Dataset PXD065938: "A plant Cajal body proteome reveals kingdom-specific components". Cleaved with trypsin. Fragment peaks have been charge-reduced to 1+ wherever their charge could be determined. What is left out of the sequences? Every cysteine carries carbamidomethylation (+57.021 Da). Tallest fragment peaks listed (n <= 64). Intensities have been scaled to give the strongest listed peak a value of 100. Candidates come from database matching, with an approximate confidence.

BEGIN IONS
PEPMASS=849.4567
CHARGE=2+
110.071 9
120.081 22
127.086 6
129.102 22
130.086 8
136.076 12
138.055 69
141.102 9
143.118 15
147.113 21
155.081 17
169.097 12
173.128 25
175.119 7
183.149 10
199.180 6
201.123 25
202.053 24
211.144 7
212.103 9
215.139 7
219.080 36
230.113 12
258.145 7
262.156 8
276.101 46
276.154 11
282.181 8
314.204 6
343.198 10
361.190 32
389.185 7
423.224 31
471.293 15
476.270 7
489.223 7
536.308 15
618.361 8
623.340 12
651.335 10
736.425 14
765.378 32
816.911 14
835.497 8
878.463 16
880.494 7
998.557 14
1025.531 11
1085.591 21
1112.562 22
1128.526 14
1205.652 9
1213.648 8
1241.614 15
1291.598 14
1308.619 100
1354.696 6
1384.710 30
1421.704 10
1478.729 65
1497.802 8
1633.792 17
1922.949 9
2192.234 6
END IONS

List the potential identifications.
SIIGNQSYVLFTLDK (99%)

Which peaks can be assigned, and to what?
mz,ion
147.113,y1
476.270,y4
623.340,y5
736.425,y6
835.497,y7
998.557,y8
1085.591,y9
1213.648,y10
1384.710,y12
1497.802,y13
201.123,b2
314.204,b3
129.102,y1-H2O
130.086,y1-NH3
173.128,a2
120.081,imm F
136.076,imm Y

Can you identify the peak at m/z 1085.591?
m/z 1085.591: y9, the last 9 residues (SYVLFTLDK), charge 1+.